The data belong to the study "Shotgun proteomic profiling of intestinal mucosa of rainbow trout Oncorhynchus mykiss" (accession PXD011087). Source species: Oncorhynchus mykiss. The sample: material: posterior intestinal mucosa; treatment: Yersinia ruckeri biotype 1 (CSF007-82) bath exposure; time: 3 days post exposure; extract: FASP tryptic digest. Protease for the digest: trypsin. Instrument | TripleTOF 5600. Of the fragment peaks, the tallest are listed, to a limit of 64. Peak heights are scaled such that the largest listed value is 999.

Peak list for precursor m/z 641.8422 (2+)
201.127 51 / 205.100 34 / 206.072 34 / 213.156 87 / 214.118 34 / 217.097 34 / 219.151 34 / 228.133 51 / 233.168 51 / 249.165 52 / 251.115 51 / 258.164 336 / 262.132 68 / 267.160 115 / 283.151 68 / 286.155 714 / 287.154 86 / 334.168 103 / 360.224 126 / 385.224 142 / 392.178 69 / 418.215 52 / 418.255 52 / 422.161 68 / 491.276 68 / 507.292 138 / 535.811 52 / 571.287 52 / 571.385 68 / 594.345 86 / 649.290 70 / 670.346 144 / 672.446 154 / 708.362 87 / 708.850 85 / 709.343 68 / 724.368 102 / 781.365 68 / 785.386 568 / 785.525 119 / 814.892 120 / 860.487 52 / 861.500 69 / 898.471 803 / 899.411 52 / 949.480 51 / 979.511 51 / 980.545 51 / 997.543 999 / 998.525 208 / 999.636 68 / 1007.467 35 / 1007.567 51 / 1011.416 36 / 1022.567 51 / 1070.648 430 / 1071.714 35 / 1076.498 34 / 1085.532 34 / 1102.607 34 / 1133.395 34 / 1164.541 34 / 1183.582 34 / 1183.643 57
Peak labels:
* 214.12 = int GGV
* 258.16 = a2
* 286.16 = b2
* 360.22 = y4
* 385.22 = b3
* 392.18 = int LDY
* 507.29 = y5
* 670.35 = y6
* 785.39 = y7
* 898.47 = y8
* 979.51 = y9-H2O
* 997.54 = y9
Assignment: VWVLDYFGGVK, 99%
Monoisotopic mass: 1281.6758 Da
Precursor mass error: -4.6 ppm
Matched intensity: 52%
Measured neutral mass: 1281.670 Da